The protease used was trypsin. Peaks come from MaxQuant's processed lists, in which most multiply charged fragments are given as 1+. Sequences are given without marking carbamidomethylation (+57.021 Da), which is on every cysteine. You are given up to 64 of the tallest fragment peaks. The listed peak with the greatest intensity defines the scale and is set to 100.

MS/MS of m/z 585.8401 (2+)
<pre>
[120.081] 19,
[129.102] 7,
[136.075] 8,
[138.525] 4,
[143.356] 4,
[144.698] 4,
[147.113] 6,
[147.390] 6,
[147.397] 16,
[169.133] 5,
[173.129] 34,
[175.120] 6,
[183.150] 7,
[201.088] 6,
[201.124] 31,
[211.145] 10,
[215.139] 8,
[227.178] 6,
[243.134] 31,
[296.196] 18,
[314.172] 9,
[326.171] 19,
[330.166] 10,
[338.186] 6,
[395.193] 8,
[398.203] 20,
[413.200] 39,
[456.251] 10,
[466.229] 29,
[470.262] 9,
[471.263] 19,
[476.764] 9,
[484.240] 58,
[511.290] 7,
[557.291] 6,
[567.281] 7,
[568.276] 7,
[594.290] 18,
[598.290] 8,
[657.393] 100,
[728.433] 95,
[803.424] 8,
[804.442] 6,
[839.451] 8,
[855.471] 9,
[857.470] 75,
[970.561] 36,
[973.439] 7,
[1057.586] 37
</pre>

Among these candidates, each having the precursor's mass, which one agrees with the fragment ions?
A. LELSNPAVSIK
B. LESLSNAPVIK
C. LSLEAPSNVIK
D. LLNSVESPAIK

Pick C, LSLEAPSNVIK.

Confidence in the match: 0.99
Labelled peaks:
657.393 y6
728.433 y7
857.470 y8
1057.586 y10
970.561 y9
173.129 a2
201.124 b2
243.134 int(LE)
398.203 int(PSNV)
296.196 b3-H2O
330.166 int(SLE)
314.172 int(LEA)
839.451 y8-H2O
215.139 int(LE-CO)
511.290 int(PSNVI)
129.102 y1-H2O
147.113 y1
201.088 int(EA)